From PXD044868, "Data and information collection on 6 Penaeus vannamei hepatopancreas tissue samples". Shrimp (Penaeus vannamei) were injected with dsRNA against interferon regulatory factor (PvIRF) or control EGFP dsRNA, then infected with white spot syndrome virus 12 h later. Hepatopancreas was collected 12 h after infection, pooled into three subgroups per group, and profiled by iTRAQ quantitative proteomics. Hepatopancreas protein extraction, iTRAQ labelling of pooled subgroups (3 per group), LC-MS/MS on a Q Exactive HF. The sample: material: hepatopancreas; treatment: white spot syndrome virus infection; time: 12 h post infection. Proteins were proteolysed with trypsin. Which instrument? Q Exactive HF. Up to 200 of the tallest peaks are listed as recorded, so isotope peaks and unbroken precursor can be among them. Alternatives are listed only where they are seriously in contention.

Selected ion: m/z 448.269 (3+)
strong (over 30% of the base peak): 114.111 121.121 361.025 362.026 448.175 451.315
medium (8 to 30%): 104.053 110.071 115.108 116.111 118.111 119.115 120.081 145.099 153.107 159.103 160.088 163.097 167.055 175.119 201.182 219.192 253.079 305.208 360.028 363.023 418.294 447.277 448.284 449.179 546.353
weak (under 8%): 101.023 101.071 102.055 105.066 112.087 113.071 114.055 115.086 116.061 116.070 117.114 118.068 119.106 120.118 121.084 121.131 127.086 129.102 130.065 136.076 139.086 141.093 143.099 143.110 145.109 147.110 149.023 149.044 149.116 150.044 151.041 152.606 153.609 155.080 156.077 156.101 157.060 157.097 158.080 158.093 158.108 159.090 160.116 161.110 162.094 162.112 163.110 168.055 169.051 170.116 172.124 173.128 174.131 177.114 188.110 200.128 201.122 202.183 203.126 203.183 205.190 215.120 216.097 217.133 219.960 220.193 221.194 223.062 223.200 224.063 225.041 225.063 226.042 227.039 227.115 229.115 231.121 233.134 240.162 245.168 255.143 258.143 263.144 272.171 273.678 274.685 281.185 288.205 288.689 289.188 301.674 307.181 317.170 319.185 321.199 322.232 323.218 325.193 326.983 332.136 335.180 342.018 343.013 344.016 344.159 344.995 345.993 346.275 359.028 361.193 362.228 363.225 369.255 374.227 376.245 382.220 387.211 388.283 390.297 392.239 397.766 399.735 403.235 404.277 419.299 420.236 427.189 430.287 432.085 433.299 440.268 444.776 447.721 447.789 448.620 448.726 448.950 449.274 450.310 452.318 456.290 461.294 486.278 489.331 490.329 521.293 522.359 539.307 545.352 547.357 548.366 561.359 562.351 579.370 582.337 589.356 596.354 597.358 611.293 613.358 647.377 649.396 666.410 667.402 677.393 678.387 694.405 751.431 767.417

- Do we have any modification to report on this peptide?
  Yes, as follows: an iTRAQ 8-plex tag on the N-terminus and an iTRAQ 8-plex tag on K7.

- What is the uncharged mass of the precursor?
  1341.785 Da, where the mass equals 3 times (m/z − 1.00728).

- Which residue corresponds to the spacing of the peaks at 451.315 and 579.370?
  The gap is 128.055, which matches glutamine (Q), residue mass 128.059.

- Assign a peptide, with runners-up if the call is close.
  [iTRAQ8plex]-LAGMSQK[iTRAQ8plex], high

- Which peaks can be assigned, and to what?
  101.071 immonium Q, 104.053 immonium M, 114.111 reporter ion, 115.108 reporter ion, 116.111 reporter ion, 117.114 reporter ion, 118.111 reporter ion, 119.106 reporter ion, 119.115 reporter ion, 120.118 reporter ion, 121.121 reporter ion, 325.193 y3-NH3++, 390.297 a1, 418.294 b1, 419.299 b1 isotope, 451.315 y1, 452.318 y1 isotope, 489.331 b2, 546.353 b3, 547.357 b3 isotope, 548.366 b3 2nd isotope, 561.359 y2-H2O, 562.351 y2-NH3, 579.370 y2, 649.396 a4, 666.410 y3, 677.393 b4

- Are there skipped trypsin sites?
  No missed sites.